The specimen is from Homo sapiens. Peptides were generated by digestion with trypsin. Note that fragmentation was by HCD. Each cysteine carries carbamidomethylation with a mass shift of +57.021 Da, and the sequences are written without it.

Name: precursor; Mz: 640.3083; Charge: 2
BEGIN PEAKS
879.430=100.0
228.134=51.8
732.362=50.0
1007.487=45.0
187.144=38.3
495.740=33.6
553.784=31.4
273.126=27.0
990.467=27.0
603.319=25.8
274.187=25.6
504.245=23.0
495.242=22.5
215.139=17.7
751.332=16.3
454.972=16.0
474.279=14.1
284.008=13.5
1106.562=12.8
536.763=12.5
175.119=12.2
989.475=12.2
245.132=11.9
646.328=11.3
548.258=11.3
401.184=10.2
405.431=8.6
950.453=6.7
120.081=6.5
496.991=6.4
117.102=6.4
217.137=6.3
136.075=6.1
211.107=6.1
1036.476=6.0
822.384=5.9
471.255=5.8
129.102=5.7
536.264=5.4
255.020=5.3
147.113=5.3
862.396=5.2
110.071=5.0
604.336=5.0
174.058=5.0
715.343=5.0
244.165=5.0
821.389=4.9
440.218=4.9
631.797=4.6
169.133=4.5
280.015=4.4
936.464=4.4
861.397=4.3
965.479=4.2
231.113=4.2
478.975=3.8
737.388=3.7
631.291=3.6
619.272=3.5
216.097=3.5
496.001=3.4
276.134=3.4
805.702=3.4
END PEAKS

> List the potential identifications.
(+42.01)-MVQFEENGRK
Reliability: 0.99

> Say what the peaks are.
120.08 Imm-F, 129.10 y1-H2O, 147.11 y1, 174.06 b1, 228.13 VQ internal, 245.13 a2, 273.13 b2, 276.13 QF internal, 401.18 b3, 440.22 y7^2+, 474.28 y4, 495.24 y8-H2O^2+, 495.74 y8-NH3^2+, 504.25 y8^2+, 548.26 b4, 553.78 y9^2+, 603.32 y5, 631.80 precursor-NH3^2+, 715.34 y6-NH3, 732.36 y6, 862.40 y7-NH3, 879.43 y7, 989.48 y8-H2O, 990.47 y8-NH3, 1007.49 y8, 1106.56 y9

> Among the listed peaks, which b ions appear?
b1, b2, b3 and b4.

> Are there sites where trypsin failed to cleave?
Missed sites: 1, after R9.